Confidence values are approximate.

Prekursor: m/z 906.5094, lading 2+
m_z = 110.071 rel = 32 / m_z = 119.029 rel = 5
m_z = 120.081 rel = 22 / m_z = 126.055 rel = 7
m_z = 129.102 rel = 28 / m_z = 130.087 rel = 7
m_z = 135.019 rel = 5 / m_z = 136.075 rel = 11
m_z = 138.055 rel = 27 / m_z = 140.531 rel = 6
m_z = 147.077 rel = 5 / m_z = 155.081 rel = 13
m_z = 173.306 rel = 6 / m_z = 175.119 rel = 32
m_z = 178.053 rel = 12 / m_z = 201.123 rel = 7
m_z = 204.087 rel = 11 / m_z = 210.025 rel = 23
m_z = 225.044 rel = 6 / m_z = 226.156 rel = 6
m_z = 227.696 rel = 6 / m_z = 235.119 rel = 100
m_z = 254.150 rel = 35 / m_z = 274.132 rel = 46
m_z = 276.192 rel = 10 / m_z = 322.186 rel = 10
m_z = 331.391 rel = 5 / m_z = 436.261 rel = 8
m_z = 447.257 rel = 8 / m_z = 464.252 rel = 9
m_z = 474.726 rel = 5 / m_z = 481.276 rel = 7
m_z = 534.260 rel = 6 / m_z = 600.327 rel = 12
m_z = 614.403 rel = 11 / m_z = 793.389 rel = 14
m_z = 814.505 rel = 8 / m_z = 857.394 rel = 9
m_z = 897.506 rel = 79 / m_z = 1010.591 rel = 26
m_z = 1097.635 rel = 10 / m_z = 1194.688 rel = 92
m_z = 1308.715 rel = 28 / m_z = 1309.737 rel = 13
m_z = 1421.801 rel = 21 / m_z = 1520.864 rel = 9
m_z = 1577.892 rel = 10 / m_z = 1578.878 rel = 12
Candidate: HPGVLNPSPAVEVLQVR - almost certain, 99%
Monoisotopic mass: 1811.0054 Da; Error: -0.6 ppm; Share of listed intensity explained: 64%; Cleavages seen: 9 of 16; From protein: Nuclear pore membrane glycoprotein 210-like (NUP210L, Q5VU65); Protein positions: 738-754
Annotation: 110.071 imm. H, 155.081 internal PG, 175.119 y1, 235.119 b2, 254.150 internal PGV, 274.132 b3-H2O, 481.276 internal PGVLN, 600.327 b6-H2O, 614.403 y5, 897.506 prec-H2O²⁺, 1010.591 y9, 1097.635 y10, 1194.688 y11, 1308.715 y12, 1421.801 y13, 1520.864 y14, 1577.892 y15

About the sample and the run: The origin of the sample is Homo sapiens. Recorded for this sample: material: ejaculated spermatozoa. The method of fragmentation was HCD.